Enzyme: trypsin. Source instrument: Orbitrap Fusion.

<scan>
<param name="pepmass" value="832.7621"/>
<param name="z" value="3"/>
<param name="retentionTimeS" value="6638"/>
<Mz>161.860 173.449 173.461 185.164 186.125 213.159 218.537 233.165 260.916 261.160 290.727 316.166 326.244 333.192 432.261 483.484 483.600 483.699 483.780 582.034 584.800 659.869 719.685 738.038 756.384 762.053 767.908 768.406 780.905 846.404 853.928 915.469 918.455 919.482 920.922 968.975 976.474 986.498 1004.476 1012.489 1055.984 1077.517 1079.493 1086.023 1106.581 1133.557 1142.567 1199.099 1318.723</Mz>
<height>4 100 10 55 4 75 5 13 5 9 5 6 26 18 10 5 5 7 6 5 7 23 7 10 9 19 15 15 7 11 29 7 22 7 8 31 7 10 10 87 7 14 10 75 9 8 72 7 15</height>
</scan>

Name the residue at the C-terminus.
Lysine, i.e. K.

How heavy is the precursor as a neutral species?
2495.264 Da, from (m/z − 1.00728) × 3.

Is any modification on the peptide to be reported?
No, nothing to report.

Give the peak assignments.
- y2 +WK, 333.192
- y3 +V, 432.261
- y10, 1318.723
- y10^2+, 659.869
- y12^2+ +TD, 767.908
- y14^2+ +GD, 853.928
- y15^2+ +E, 918.455
- y16^2+ +T, 968.975
- y17^2+ +S, 1012.489
- y18^2+ +F, 1086.023
- y19^2+ +L, 1142.567
- y20^2+ +L, 1199.099
- b2 +VL, 213.159
- b3 +L, 326.244
- b17^2+, 976.474
- y2-NH3, 316.166
- y18-NH3^2+, 1077.517
- y19-H2O^2+, 1133.557
- b15-H2O^2+, 846.404
- a2, 185.164
- internal LF-CO, 233.165
- internal LF, 261.160
- y12^2+ M+1, 768.406

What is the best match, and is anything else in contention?
VLLFSTEGDTDPDRYKNIVWK (prob. 0.99)

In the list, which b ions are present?
b2, b3 and b17.